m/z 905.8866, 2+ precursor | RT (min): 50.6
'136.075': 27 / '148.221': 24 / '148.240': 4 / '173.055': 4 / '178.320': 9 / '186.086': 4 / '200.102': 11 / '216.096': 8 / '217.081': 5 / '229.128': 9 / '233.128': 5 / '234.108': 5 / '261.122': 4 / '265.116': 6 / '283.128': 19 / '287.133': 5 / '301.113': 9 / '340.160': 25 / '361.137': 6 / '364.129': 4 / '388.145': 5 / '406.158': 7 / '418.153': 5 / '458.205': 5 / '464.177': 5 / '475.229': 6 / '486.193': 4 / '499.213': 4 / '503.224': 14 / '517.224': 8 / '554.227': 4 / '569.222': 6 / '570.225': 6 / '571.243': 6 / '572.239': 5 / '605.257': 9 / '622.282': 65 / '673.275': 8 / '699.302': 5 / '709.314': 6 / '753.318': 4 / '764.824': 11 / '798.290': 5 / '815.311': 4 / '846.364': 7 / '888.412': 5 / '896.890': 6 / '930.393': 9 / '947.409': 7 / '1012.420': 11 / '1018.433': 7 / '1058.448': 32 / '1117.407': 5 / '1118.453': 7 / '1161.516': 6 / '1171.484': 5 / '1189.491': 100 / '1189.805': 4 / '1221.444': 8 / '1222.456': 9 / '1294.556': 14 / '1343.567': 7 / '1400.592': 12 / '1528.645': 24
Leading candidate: ASDSGVFEHQMPGGQYT
Estimated confidence: near certain
Other candidates: n/a
Formula: C77H111N21O28S
Precursor error: -2.3 ppm
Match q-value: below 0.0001
Neutral mass: 1809.759 Da
Order not shown by the fragments: A1-S4, F7-E8, P12-G13
Explained peaks: 283.128 is y2 +YT, 622.282 is y6, 753.318 is y7 +M, 1018.433 is y9 +HQ, 1294.556 is y11 +FE, 361.137 is b4, 418.153 is b5 +G, 517.224 is b6 +V, 930.393 is b9 +FEH, 1058.448 is b10 +Q, 1189.491 is b11 +M, 1343.567 is b13 +PG, 1400.592 is b14 +G, 1528.645 is b15 +Q, 764.824 is b15^2, 846.364 is b16^2 +Y, 265.116 is y2-18, 605.257 is y6-17, 499.213 is b6-18, 1171.484 is b11-18, 896.890 is prec-18^2, 186.086 is int(GQ), 340.160 is int(PGGQ), 503.224 is int(PGGQY), 136.075 is imm(Y)

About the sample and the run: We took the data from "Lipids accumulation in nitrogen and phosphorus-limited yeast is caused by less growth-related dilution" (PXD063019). Organisms in this study: Yarrowia lipolytica and Rhodotorula toruloides. Experimental condition: strain: IFO0880; material: cells; method: label-free data-dependent acquisition, Orbitrap Fusion Lumos. The digestion used trypsin. Fragment ions were generated by HCD.